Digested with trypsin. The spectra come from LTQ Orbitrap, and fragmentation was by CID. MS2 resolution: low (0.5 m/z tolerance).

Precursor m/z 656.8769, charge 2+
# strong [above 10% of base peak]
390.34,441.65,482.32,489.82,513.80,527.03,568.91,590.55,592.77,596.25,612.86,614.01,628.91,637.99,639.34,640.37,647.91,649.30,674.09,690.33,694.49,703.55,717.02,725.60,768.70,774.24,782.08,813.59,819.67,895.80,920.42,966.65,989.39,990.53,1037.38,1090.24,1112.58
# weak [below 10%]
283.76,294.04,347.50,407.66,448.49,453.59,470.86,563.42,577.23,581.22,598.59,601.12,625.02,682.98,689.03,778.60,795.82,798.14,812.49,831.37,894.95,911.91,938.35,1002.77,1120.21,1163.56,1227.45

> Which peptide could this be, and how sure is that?
QFAAIVSNPPIR (firm, 99%)

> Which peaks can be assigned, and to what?
482.32 (y4), 596.25 (y5), 682.98 (y6), 782.08 (y7), 1037.38 (y10), 592.77 (y11²⁺), 717.02 (b7), 831.37 (b8), 647.91 (prec-H2O²⁺)

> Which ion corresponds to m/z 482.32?
Identity of m/z 482.32: y4 - the last 4 residues (PPIR), charge 1+.

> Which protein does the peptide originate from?
16S rRNA m(2)G 1207 methyltransferase (C8U37_1114, A0A2T5IJC3), residues 127 to 138.

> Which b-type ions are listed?
b7 and b8.